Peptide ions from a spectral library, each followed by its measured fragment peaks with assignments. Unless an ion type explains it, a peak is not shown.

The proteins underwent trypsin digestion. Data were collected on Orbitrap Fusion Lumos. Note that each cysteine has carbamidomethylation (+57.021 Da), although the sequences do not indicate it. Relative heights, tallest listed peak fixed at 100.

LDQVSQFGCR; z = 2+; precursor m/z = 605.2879
101.07 17 imm(Q)
158.09 3 y_1-17
175.12 24 y_1
201.12 7 a_2
211.11 1 b_2-18
229.12 10 b_2
315.17 2 QVS internal
329.18 3 a_3
335.15 2 y_2
343.16 3 DQV internal
357.18 27 b_3
369.15 2 y_6-17^2
392.17 16 y_3
428.25 2 a_4
456.25 2 b_4
522.21 3 y_4-17
539.24 25 y_4
667.29 15 y_5
737.30 3 y_6-17
754.33 100 y_6
853.40 38 y_7
963.44 13 y_8-18
964.43 7 y_8-17
981.45 14 y_8
1096.48 9 y_9
Conf.: 0.99